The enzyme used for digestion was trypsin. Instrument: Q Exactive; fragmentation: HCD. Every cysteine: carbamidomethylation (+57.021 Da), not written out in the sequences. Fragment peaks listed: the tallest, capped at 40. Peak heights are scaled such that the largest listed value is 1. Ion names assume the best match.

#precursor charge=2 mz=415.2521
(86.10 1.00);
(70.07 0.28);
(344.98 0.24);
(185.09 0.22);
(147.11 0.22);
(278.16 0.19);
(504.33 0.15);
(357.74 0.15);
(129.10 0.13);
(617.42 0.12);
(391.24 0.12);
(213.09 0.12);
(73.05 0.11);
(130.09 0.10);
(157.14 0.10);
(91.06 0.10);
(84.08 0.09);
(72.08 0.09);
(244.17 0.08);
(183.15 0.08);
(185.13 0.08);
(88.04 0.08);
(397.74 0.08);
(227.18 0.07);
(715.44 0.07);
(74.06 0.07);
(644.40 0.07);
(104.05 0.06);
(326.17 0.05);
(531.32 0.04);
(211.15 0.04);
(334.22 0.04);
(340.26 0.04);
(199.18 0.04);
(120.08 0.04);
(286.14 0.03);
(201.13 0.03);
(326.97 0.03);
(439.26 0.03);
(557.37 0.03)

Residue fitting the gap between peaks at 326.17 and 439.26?
Measured gap 113.09 versus residue mass 113.08: a match to leucine or isoleucine (L/I).

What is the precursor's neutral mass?
828.490 Da = 2 × (m/z − 1.00728).

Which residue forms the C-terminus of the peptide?
Lysine, i.e. K.

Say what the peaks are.
  147.11 y(1) +K
  278.16 y(2) +M
  391.24 y(3) +L
  504.33 y(4) +L
  617.42 y(5) +I
  357.74 y(6)++ +P
  213.09 b(2) +DP
  326.17 b(3) +I
  439.26 b(4) +L
  129.10 y(1)-H2O
  130.09 y(1)-NH3
  88.04 a(1)
  185.09 a(2)
  183.15 internal PI-CO
  199.18 internal IL-CO
  211.15 internal PI
  227.18 internal IL
  340.26 internal ILL
  70.07 imm(P)
  84.08 imm(K-NH3)
  86.10 imm(L/I)
  104.05 imm(M)

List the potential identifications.
#1 DPILLMK 0.99

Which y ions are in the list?
y1, y2, y3, y4, y5 and y6.

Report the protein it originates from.
Tumor necrosis factor ligand superfamily member 10 (TNFSF10, P50591), residues 218 to 224.

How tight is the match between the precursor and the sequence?
The mass error is +14.1 ppm, as the calculated m/z is 415.2462.

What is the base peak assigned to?
The ion observed at m/z 86.10 is imm(L/I). It represents the immonium ion of leucine or isoleucine.